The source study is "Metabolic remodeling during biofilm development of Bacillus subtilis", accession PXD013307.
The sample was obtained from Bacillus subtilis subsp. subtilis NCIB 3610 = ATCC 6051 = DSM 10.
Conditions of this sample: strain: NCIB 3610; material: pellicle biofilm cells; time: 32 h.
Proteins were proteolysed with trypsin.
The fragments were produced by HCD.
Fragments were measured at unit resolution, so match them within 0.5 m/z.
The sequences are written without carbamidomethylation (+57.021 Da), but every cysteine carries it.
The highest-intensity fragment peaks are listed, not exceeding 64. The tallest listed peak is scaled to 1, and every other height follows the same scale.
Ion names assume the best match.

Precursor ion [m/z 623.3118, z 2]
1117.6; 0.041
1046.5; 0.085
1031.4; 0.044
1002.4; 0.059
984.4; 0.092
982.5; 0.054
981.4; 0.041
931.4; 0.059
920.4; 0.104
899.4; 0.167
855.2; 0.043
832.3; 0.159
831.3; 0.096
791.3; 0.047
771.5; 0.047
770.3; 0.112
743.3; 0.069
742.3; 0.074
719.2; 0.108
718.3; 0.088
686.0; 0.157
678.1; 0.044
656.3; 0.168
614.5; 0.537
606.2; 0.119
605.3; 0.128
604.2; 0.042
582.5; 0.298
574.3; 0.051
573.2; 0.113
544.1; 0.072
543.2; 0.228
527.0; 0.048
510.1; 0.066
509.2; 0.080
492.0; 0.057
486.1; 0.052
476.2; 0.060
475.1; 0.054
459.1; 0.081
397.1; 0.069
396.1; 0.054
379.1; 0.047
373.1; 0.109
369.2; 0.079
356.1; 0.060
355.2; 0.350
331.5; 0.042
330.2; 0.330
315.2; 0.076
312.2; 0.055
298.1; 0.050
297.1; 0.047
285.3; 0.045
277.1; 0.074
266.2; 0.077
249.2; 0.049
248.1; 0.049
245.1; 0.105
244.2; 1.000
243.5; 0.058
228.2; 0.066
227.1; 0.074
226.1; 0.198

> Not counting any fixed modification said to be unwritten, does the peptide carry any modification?
Yes. On the peptide: oxidation on M3.

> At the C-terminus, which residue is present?
Lysine, K.

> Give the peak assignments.
244.2 = y2 +PK; 373.1 = y3 +E; 486.1 = y4 +I; 543.2 = y5 +G; 656.3 = y6 +L; 770.3 = y7 +N; 899.4 = y8 +E; 1046.5 = y9 +M[+15.9949]; 1117.6 = y10 +A; 476.2 = b4; 1002.4 = b9; 226.1 = y2-H2O; 355.2 = y3-H2O; 330.2 = b3-NH3; 459.1 = b4-NH3; 573.2 = b5-NH3; 742.3 = b7-H2O; 984.4 = b9-H2O; 614.5 = precursor-H2O²⁺; 544.1 = y5+i; 574.3 = b5-NH3+i; 771.5 = y7+i

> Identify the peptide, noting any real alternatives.
1) QAM[+15.9949]ENLGIEPK | near certain

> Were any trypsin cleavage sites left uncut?
No missed sites.

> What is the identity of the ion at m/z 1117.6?
The peak at m/z 1117.6 is the ion y10, which here means the last 10 residues (AMENLGIEPK), charge 1+.